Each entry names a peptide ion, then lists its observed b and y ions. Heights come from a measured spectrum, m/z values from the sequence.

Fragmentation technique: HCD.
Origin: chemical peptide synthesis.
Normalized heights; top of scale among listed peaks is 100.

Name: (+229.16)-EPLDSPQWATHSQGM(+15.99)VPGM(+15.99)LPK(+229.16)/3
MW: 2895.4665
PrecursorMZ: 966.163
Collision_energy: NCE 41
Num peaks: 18
359.213 52 b1
376.276 19 y1
456.266 6 b2
473.328 100 y2
569.350 8 b3
586.413 9 y3
684.377 45 b4
746.375 1 b11^2
771.409 24 b5
789.891 2 b12^2
853.920 1 b13^2
868.461 2 b6
882.431 1 b14^2
887.522 5 y6
996.520 17 b7
1182.599 3 b8
1253.636 3 b9
1354.684 2 b10

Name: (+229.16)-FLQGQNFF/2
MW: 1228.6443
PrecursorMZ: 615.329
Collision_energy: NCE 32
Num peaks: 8
166.086 12 y1
313.155 23 y2
377.239 19 b1
490.323 58 b2
618.381 100 b3
675.403 35 b4
803.461 65 b5
917.504 86 b6

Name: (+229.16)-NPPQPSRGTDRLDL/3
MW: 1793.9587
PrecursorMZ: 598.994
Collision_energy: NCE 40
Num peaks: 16
132.102 4 y1
247.129 5 y2
344.213 100 b1
441.266 18 b2
503.785 3 b7^2
516.314 13 y4
565.302 3 y10^2
582.820 1 b9^2
631.341 3 y5
640.333 21 b10^2
666.377 15 b4
677.857 4 y12^2
718.384 9 b11^2
726.384 22 y13^2
732.389 1 y6
789.410 8 y7

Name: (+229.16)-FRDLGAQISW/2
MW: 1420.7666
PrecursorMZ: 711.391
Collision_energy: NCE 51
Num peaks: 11
205.097 100 y1
292.129 31 y2
377.239 52 b1
409.740 31 b5^2
509.288 21 b7^2
533.340 28 b2
648.367 45 b3
761.451 10 b4
818.472 55 b5
889.509 52 b6
1017.568 14 b7

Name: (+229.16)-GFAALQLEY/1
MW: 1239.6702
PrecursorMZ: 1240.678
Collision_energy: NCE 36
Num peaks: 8
287.192 14 b1
434.260 36 b2
505.297 68 b3
576.334 100 b4
689.418 46 b5
817.477 46 b6
930.561 7 b7
1059.604 4 b8

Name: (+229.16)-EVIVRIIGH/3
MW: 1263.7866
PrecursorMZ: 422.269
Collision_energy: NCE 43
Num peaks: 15
156.077 100 y1
213.098 37 y2
326.182 6 y3
359.213 71 b1
413.771 68 b5^2
439.266 2 y4
458.281 91 b2
526.855 4 b7^2
555.366 4 b8^2
571.365 86 b3
595.367 3 y5
670.434 35 b4
694.436 8 y6
807.520 10 y7
906.588 7 y8

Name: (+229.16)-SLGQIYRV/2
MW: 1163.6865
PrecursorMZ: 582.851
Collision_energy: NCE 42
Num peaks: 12
274.187 6 y2
317.202 23 b1
430.286 17 b2
437.251 6 y3
487.308 26 b3
524.311 11 b7^2
550.335 4 y4
615.366 100 b4
728.450 34 b5
735.415 9 y6
848.499 6 y7
891.514 9 b6